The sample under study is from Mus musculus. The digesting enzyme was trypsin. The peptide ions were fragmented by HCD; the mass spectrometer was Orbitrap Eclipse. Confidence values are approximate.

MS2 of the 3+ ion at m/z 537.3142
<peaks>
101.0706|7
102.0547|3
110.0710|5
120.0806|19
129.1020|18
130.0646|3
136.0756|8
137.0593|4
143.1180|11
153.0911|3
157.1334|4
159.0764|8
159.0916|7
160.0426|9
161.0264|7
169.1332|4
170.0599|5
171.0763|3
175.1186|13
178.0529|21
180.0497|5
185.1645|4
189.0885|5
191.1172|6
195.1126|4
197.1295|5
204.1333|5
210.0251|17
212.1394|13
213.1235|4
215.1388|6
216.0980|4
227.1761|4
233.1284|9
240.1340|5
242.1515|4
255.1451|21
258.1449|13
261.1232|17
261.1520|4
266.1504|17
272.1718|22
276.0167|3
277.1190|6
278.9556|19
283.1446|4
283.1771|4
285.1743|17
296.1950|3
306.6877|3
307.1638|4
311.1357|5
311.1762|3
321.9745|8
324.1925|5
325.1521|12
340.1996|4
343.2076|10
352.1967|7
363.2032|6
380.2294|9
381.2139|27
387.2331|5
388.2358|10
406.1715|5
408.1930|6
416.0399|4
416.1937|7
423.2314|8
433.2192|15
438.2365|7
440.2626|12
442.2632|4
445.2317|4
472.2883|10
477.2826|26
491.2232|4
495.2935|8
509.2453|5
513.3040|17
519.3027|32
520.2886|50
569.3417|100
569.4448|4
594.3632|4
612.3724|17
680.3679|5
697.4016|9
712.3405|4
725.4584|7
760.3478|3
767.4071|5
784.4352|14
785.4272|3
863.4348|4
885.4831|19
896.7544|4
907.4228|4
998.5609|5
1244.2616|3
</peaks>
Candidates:
#1 TGVLAAVLTSQPSIPR	confident, 99%
Molecular formula: C71H124N20O22; Intensity explained: 35%; Backbone bonds with an ion: 12 of 15
Fragment matches:
101.0706	imm Q
159.0764	b2
175.1186	y1
240.1340	b3-H2O
242.1515	int. AAV
255.1451	y2-NH3
258.1449	b3
272.1718	y2
285.1743	y5++
340.1996	y6-H2O++
442.2632	b5
472.2883	y4
495.2935	b6-H2O
513.3040	b6
569.3417	y5
594.3632	b7-H2O
612.3724	b7
680.3679	y6-NH3
697.4016	y6
725.4584	b8
767.4071	y7-NH3
784.4352	y7
885.4831	y8
998.5609	y9